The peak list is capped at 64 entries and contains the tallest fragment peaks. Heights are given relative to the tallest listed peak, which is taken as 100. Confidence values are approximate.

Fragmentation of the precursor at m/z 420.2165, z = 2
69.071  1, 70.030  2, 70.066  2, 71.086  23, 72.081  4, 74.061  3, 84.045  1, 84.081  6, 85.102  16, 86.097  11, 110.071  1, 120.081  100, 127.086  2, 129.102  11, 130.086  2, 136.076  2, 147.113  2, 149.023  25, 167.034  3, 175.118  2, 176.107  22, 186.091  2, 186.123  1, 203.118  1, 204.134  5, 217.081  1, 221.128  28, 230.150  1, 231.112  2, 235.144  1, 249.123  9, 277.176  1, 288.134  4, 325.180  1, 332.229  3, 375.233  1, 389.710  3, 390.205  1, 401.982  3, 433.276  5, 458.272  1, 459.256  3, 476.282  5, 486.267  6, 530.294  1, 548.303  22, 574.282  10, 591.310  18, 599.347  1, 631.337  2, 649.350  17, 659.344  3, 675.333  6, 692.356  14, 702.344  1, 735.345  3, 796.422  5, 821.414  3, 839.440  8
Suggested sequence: FTDTK[+43.0058]GK, very likely, 90%
Mods: carbamylation on K5 | Molecular formula: C36H58N10O13 | Error: -0.0 ppm | Explained intensity: 52% | Bonds covered: 6 of 6 | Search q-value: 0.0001 | Taxon: Pseudomonas aeruginosa | Precursor neutral mass: 838.418 Da | Order not fixed by the main ion series: none
Explained peaks: y1 = 147.11, y2 = 204.13, y3 = 375.23, y4 = 476.28, y5 = 591.31, y6 = 692.36, b2 = 249.12, y1-H2O = 129.10, y1-NH3 = 130.09, y2-H2O = 186.12, y4-H2O = 458.27, y4-NH3 = 459.26, y5-NH3 = 574.28, y6-NH3 = 675.33, b2-H2O = 231.11, a2 = 221.13, int. TD = 217.08, T immonium = 74.06, K-NH3 immonium = 84.08, F immonium = 120.08

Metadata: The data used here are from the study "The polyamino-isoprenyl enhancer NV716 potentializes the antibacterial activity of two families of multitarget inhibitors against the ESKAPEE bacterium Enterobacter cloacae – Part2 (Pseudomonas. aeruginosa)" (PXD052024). Derived from Pseudomonas aeruginosa BWHPSA046. Conditions of this sample: strain: PAO1; material: total cell lysate; extract: streptavidin enrichment of desthiobiotin-clicked proteins. Proteolysis: trypsin. Instrument of acquisition: Q Exactive Plus. Where isotope peaks gave a fragment's charge, it was converted to its singly charged m/z.